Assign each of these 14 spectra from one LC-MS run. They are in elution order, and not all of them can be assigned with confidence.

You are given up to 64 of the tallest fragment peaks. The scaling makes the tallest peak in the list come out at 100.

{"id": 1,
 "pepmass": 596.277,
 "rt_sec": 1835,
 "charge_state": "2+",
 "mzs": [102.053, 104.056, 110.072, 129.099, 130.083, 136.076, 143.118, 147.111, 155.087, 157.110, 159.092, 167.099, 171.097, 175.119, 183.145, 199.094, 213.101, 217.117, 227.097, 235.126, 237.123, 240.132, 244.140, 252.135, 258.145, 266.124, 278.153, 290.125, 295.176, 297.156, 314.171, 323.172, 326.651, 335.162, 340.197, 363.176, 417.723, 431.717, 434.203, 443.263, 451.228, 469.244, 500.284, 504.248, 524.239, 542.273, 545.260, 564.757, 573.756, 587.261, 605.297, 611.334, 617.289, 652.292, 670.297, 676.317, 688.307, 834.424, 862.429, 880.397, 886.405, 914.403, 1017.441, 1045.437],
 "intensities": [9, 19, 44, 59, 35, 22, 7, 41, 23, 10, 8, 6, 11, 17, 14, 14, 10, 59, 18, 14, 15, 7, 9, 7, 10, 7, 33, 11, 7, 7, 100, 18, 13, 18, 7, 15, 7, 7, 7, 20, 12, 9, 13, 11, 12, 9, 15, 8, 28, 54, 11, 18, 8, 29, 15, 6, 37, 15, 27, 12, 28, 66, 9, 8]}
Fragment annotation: 147.111: y1 +K; 278.153: y2 +M; 504.248: y4 +PE; 605.297: y5 +T; 587.261: b5; 688.307: b6 +T; 914.403: b8 +PE; 1045.437: b9 +M; 886.405: y8-18; 1017.441: y9-18; 670.297: b6-18
Shortlist: {"RMPSDTPEMK": 0.90}
Molecular formula: C48H82N14O17S2
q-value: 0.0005

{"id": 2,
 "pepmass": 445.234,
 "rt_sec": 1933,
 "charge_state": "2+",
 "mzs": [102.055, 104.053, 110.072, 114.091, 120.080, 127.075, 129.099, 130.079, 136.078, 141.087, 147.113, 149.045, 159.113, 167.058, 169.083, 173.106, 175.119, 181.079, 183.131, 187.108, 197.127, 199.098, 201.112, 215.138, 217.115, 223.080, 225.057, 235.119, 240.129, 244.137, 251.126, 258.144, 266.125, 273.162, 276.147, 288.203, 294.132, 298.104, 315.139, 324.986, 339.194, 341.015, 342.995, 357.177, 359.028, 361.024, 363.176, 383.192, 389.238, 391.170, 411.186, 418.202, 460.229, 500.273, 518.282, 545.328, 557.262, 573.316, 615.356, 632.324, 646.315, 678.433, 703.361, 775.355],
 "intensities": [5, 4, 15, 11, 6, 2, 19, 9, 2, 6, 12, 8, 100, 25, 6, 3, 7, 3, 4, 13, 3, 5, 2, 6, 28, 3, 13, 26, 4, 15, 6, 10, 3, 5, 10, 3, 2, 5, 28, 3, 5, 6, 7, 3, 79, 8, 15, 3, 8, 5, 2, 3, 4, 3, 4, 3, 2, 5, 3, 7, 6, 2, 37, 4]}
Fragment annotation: 147.113: y1 +K; 389.238: y3 +LE; 518.282: y4 +E; 632.324: y5 +N; 703.361: y6 +A; 187.108: b2 +SV; 258.144: b3 +A; 500.273: y4-18; 159.113: a2; 357.177: internal NEL; 102.055: imm(E)
Shortlist: {"SVANELEK": 0.98}
Molecular formula: C37H64N10O15
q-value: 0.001

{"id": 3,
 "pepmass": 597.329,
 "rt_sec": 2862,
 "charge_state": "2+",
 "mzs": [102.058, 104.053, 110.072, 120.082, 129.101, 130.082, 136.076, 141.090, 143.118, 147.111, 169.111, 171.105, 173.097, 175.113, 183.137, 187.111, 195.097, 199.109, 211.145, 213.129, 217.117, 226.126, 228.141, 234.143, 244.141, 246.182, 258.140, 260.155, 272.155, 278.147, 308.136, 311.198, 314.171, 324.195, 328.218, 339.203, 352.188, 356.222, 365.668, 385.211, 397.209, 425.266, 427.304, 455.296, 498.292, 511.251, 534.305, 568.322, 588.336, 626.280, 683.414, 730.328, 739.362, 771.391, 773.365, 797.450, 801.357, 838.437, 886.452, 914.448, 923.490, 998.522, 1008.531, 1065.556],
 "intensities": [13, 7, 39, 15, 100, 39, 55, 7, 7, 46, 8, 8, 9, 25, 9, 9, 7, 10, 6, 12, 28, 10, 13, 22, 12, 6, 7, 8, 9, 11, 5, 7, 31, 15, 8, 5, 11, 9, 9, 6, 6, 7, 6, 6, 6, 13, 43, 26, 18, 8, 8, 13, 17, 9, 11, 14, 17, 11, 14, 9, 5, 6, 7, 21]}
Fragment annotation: 147.111: y1 +K; 234.143: y2 +S; 397.209: y3 +Y; 511.251: y4 +N; 626.280: y5 +D; 739.362: y6 +L; 838.437: y7 +V; 1008.531: y9 +GL; 1065.556: y10 +G; 356.222: b4; 455.296: b5 +V; 683.414: b7 +LD; 797.450: b8 +N; 129.101: y1-18; 217.117: y2-17; 339.203: b4-17; 427.304: a5; 588.336: precursor-18^2; 136.076: imm(Y)
Shortlist: {"KGGLVLDNYSK": 0.99}
Molecular formula: C53H88N14O17
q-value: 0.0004

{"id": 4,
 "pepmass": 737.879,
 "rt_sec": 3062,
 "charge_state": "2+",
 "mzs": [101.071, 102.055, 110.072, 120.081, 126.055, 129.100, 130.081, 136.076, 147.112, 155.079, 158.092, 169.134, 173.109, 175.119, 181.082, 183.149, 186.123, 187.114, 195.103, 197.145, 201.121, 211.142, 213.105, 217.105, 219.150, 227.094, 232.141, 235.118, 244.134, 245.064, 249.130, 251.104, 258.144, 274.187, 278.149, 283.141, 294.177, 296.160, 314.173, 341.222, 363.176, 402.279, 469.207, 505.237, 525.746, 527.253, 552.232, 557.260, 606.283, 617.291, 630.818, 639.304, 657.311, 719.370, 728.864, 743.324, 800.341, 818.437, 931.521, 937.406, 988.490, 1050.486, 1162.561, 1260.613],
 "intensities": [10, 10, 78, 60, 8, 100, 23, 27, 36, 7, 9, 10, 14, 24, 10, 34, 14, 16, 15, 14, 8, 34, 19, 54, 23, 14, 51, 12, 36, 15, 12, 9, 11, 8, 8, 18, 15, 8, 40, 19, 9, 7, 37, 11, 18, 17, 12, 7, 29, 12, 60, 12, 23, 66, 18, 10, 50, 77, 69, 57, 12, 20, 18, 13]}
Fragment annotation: 175.119: y1 +R; 232.141: y2 +G; 557.260: y5 +HMG; 743.324: y7 +GE; 800.341: y8 +G; 937.406: y9 +H; 469.207: y9^2; 1050.486: y10 +L; 525.746: y10^2; 1260.613: y12 +PL; 630.818: y12^2; 158.092: y1-17; 294.177: b3-18; 102.055: imm(E); 110.072: imm(H)
Shortlist: {"LTPLLHGGEHMGGR": 0.95}
Molecular formula: C63H103N21O18S
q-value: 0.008
Probable second peptide in the scan: DENGKLVLTSADGR, 2+, precursor 737.88. Ions: 505.237: y5; 606.283: y6; 719.370: y7; 818.437: y8; 931.521: y9

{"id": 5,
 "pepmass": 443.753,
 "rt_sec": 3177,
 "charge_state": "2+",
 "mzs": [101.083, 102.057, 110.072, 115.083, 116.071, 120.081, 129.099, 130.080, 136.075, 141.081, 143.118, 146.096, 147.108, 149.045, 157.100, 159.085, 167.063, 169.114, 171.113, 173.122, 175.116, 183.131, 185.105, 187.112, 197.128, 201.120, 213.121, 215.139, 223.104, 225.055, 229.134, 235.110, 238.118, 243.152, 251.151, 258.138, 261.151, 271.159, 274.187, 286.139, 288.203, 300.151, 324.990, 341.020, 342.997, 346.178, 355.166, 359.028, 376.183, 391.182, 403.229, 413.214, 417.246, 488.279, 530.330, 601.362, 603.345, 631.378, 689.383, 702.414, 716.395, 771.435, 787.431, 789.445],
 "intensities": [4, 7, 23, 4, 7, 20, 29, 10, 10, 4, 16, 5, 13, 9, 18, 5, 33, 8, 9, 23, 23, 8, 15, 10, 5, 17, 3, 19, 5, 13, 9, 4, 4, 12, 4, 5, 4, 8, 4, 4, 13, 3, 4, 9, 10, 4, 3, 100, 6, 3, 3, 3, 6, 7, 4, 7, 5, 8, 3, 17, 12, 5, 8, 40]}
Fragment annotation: 175.116: y1 +R; 417.246: y3 +LE; 488.279: y4 +A; 601.362: y5 +I; 716.395: y6 +D; 787.431: y7 +A; 171.113: b2 +VA; 286.139: b3 +D; 143.118: a2
Shortlist: {"VADIALER": 0.90}
Molecular formula: C38H67N11O13
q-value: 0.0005
Protein: Aspartate ammonia-lyase (aspA, A0A5T2CP69)
Position in protein: 435-442

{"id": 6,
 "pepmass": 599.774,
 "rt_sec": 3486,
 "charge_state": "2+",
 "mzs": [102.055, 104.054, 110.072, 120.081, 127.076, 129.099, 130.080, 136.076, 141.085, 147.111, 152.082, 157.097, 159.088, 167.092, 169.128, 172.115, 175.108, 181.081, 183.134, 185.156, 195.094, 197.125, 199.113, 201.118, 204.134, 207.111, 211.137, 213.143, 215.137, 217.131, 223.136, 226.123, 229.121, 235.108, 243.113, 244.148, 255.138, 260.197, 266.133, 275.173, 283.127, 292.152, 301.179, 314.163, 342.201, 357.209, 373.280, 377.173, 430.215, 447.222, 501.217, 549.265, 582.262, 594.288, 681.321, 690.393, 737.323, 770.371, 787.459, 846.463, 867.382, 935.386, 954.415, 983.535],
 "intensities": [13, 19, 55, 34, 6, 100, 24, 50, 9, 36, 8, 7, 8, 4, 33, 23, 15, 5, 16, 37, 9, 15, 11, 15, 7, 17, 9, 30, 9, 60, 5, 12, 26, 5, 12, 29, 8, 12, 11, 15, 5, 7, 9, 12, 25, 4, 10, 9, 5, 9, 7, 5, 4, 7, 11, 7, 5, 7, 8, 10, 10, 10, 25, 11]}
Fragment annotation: 147.111: y1 +K; 204.134: y2 +G; 275.173: y3 +A; 447.222: y5 +GD; 594.288: y6 +F; 681.321: y7 +S; 867.382: y9 +GE; 954.415: y10 +S; 102.055: imm(E); 104.054: imm(M); 120.081: imm(F)
Shortlist: {"MLSGESFGDAGK": 0.99}
Molecular formula: C50H79N13O19S
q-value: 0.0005
Protein: Phosphoribosylamine--glycine ligase (purD, Q9PN47)
Position in protein: 167-178

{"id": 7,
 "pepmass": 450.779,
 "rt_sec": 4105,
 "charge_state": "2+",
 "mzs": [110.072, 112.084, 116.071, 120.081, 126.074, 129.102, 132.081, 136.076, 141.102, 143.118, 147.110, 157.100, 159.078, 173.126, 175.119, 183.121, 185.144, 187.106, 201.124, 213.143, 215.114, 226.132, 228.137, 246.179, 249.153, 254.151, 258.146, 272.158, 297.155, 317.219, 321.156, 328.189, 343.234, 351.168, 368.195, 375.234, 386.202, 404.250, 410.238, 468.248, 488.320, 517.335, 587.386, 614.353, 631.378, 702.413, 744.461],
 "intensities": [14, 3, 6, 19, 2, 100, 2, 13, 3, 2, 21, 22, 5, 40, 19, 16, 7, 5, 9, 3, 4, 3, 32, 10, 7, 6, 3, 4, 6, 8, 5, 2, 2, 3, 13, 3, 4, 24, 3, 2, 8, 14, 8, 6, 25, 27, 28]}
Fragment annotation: 147.110: y1 +K; 246.179: y2 +V; 317.219: y3 +A; 404.250: y4 +S; 517.335: y5 +I; 631.378: y6 +N; 744.461: y7 +L; 614.353: y6-17; 129.102: a2; 159.078: internal SA; 201.124: internal IS; 228.137: internal LN; 254.151: internal ISA-18; 258.146: internal SAV; 272.158: internal ISA; 386.202: internal NISA
Shortlist: {"GVLNISAVK": 0.99}
Molecular formula: C40H73N11O12
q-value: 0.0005
Protein: Chaperonin GroEL (groEL, A8FMS6)
Position in protein: 268-276

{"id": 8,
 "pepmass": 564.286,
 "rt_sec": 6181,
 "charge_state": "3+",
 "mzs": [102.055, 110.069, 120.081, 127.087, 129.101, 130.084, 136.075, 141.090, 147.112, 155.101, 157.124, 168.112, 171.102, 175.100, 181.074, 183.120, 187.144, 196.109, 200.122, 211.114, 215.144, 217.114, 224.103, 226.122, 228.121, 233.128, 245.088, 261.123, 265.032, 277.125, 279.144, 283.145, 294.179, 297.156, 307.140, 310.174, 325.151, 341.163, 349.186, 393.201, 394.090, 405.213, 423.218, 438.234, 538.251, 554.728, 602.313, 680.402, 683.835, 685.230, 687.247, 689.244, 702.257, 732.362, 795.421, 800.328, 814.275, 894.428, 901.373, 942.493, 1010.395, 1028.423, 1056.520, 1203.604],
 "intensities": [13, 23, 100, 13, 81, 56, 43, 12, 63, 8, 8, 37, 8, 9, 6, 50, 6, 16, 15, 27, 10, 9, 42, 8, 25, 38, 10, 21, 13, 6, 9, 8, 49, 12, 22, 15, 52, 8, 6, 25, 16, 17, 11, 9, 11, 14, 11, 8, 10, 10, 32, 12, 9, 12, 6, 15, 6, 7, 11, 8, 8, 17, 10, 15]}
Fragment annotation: 147.112: y1 +K; 310.174: y2 +Y; 680.402: y5 +KEI; 795.421: y6 +D; 942.493: y7 +F; 1056.520: y8 +N; 1203.604: y9 +F; 602.313: y9^2; 683.835: y10^2 +Y; 732.362: y11^2 +P; 129.101: y1-18; 130.084: y1-17; 102.055: imm(E); 120.081: imm(F); 136.075: imm(Y)
Shortlist: {"LNPYFNFDKEIYK": 0.99}
Molecular formula: C82H115N17O22
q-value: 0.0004
Protein: 2,3,4,5-tetrahydropyridine-2,6-dicarboxylate N-succinyltransferase (dapD, Q0P823)
Position in protein: 337-349

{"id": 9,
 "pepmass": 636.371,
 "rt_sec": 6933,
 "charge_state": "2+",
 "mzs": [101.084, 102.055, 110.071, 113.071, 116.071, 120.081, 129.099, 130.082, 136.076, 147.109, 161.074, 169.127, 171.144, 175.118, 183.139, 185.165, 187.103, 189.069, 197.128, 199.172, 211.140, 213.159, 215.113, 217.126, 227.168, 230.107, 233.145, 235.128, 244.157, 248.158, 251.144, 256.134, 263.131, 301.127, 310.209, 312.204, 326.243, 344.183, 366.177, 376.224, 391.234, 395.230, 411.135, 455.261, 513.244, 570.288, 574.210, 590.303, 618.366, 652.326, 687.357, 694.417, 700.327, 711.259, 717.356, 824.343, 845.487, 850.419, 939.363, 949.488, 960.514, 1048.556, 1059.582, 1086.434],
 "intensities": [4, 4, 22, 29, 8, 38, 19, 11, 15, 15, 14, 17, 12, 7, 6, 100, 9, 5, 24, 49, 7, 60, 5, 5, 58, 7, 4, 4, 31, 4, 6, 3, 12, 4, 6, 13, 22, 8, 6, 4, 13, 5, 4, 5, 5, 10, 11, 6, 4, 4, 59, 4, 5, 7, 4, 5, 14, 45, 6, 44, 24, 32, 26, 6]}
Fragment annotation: 391.234: y3 +FPK; 618.366: y5 +NL; 845.487: y8 +GGL; 960.514: y9 +D; 1059.582: y10 +V; 213.159: b2 +VI; 185.165: a2; 120.081: imm(F)
Shortlist: {"VIVDGGLNLFPK": 0.90}
Molecular formula: C60H98N14O16
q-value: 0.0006
Protein: Tol-Pal system protein TolB (tolB, Q9PJ14)
Position in protein: 168-179

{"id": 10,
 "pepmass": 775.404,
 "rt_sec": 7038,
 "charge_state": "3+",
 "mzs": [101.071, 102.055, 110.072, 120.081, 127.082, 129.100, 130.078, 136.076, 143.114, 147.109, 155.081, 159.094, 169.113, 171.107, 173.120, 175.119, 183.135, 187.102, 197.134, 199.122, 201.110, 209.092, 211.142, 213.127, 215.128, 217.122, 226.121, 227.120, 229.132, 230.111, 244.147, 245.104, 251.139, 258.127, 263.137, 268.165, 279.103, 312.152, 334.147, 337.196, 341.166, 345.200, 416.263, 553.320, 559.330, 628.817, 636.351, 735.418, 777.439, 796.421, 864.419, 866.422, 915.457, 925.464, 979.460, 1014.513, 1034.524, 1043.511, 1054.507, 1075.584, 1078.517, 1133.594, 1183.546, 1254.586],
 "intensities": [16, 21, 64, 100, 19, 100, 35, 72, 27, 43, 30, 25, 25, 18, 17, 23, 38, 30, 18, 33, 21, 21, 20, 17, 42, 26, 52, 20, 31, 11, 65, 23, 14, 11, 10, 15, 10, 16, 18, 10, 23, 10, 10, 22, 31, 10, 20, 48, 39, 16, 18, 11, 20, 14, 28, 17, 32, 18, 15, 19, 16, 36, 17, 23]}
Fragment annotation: 559.330: y5; 864.419: y8 +ASM(ox); 979.460: y9 +D; 1078.517: y10 +V; 636.351: b6; 735.418: b7 +V; 1034.524: b10 +PSD; 1133.594: b11 +V; 915.457: y9-64; 110.072: imm(H)
Shortlist: {"GITNLHVPSDVIVDASM(ox)PAMLK": 0.85}
Molecular formula: C101H170N26O32S2
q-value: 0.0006
Probable second peptide in the scan: NKYDLFADVAEEEGWHAVAR, 3+, precursor 774.04. Ions: 175.119: y1; 416.263: y4; 553.320: y5; 796.421: y7; 925.464: y8; 1054.507: y9; 1183.546: y10; 1254.586: y11

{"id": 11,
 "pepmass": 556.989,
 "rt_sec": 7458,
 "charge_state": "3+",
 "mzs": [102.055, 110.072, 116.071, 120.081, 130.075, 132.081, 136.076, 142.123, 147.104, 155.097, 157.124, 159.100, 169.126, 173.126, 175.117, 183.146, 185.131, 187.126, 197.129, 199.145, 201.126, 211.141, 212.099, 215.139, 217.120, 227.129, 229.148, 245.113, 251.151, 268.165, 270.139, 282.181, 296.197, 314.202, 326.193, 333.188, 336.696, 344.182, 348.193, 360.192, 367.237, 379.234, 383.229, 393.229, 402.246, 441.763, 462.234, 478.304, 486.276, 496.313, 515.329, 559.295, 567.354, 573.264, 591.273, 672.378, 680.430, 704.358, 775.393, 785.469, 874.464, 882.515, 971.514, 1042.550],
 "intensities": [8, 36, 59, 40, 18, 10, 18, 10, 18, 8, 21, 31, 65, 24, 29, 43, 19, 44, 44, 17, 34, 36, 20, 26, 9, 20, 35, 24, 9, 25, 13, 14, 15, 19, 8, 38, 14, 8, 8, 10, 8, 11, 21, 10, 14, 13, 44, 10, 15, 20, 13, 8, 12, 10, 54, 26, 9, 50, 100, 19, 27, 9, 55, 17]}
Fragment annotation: 175.117: y1 +R; 333.188: y3 +GT; 462.234: y4 +E; 591.273: y5 +E; 704.358: y6 +L; 775.393: y7 +A; 874.464: y8 +V; 971.514: y9 +P; 1042.550: y10 +A; 215.139: b2 +IT; 130.075: y2-17^2; 573.264: y5-18; 197.129: b2-18; 296.197: b3-18; 383.229: b4-18; 496.313: b5-18; 680.430: b7-18; 268.165: internal APV; 282.181: internal IAP; 102.055: imm(E)
Shortlist: {"ITVSLIAPVALEEGTR": 0.99}
Molecular formula: C74H129N19O24
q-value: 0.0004
Protein: Elongation factor Tu (tuf, A8FKQ5)
Position in protein: 364-379

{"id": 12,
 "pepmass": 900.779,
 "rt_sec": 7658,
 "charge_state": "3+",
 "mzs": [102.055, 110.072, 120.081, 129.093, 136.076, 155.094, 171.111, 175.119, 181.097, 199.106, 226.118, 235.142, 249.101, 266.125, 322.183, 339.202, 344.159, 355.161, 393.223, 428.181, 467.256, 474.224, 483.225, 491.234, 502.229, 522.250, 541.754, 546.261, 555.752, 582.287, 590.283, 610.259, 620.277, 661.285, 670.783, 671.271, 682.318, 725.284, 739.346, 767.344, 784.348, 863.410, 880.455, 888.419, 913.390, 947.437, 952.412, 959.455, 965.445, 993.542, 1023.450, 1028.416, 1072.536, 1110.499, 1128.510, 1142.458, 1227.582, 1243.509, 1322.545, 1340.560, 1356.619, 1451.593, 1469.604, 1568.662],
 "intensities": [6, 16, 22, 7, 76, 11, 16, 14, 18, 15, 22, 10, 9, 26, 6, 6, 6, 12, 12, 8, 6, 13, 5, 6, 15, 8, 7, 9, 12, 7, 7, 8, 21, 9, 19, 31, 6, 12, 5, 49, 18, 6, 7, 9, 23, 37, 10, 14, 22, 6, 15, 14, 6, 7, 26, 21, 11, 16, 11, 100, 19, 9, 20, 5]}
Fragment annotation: 175.119: y1 +R; 610.259: y5; 725.284: y6 +D; 952.412: y8 +NI; 1023.450: y9 +A; 171.111: b2 +AV; 546.261: y5-64; 661.285: y6-64; 888.419: y8-64; 959.455: y9-64; 1072.536: y10-64; 102.055: imm(E)
Shortlist: {"AVPQIQDLANISGEQIANIDSSNM(ox)R": 0.90}
Molecular formula: C111H186N34O42S
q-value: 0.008
Probable second peptide in the scan: HQPQEFPTYVEPTNDEIC(mmts)EAFR, 3+, precursor 899.40. Ions: 266.125: b2; 393.223: y3; 491.234: b4; 620.277: b5; 767.344: b6; 784.348: y6; 913.390: y7; 965.445: b8; 1028.416: y8; 1128.510: b9; 1142.458: y9; 1227.582: b10; 1243.509: y10; 1340.560: y11; 1356.619: b11; 1469.604: y12; 1568.662: y13

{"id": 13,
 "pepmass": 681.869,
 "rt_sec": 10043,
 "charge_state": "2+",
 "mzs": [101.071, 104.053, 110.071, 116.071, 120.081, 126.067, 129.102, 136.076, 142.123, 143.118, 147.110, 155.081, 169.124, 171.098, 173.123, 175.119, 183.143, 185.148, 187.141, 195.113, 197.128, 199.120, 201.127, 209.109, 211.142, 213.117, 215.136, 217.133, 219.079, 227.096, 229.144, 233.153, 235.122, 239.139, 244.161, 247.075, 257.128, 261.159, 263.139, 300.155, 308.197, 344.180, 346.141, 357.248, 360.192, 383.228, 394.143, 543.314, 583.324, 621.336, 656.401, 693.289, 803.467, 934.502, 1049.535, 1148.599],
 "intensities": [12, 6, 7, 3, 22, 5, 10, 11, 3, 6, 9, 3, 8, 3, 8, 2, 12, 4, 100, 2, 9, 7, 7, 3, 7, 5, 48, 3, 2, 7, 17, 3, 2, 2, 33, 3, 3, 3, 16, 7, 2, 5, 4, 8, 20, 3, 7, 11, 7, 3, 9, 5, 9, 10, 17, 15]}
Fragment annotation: 147.110: y1 +K; 244.161: y2 +P; 357.248: y3 +L; 543.314: y5 +GE; 656.401: y6 +L; 803.467: y7 +F; 934.502: y8 +M; 1049.535: y9 +D; 1148.599: y10 +V; 215.136: b2 +TL; 129.102: y1-18; 197.128: b2-18; 187.141: a2; 211.142: internal LP; 219.079: internal DM-28; 247.075: internal DM; 261.159: internal FL; 300.155: internal LGE; 346.141: internal VDM; 394.143: internal DMF; 104.053: imm(M); 120.081: imm(F)
Shortlist: {"TLVDMFLGELPK": 0.50, "TLVDMFLGEIPK": 0.50}

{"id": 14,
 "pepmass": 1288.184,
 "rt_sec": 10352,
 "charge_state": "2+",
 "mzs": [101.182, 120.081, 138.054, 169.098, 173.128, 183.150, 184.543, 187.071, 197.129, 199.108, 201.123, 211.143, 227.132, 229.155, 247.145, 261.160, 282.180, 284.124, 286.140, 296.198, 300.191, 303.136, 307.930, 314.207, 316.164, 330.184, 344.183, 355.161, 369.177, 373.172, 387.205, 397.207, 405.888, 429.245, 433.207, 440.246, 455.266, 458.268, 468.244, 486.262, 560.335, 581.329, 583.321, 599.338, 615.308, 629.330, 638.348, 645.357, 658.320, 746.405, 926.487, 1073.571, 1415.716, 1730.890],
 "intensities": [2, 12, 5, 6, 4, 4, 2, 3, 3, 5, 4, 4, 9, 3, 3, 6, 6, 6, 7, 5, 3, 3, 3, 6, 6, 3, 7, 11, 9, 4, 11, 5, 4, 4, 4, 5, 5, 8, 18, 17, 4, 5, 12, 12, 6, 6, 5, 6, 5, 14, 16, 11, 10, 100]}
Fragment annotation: 645.357: y7; 1073.571: y11; 1415.716: y15; 1730.890: y18 +PAF; 187.071: b2 +AD; 286.140: b3 +V; 373.172: b4 +S; 486.262: b5 +L; 599.338: b6 +I; 746.405: b7 +F; 300.191: y3-17; 355.161: b4-18; 468.244: b5-18; 581.329: b6-18; 169.098: internal PA; 173.128: internal SL-28; 197.129: internal VP; 201.123: internal SL; 247.145: internal FV; 261.160: internal IF; 296.198: internal SLI-18; 314.207: internal SLI; 316.164: internal PAF; 120.081: imm(F)
Shortlist: {"ADVSLIFVPAFAVGDSVIEAADAGIK": 0.90}
Molecular formula: C118H187N27O37
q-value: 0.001
Protein: Succinate--CoA ligase [ADP-forming] subunit alpha (sucD, Q0PAY2)
Position in protein: 66-91

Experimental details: The sample was taken from Campylobacter jejuni subsp. jejuni 81116. Periplasmic extracts (TSE osmotic shock), TCA precipitation, TCEP reduction, MMTS blocking, trypsin digestion, Oasis SPE; nanoAcquity UPLC BEH C18 (160 min ACN gradient) coupled to Q Exactive; pooled samples also measured in three m/z ranges. Conditions of this sample: strain: 81116; genome: CP000814; material: cells; extract: periplasmic proteins (osmotic shock, TCA precipitation); medium: BHI with 5% fetal bovine serum; time: 16-18 h; setting: microaerobic, 37 °C. The protease here was trypsin. Run on Q Exactive.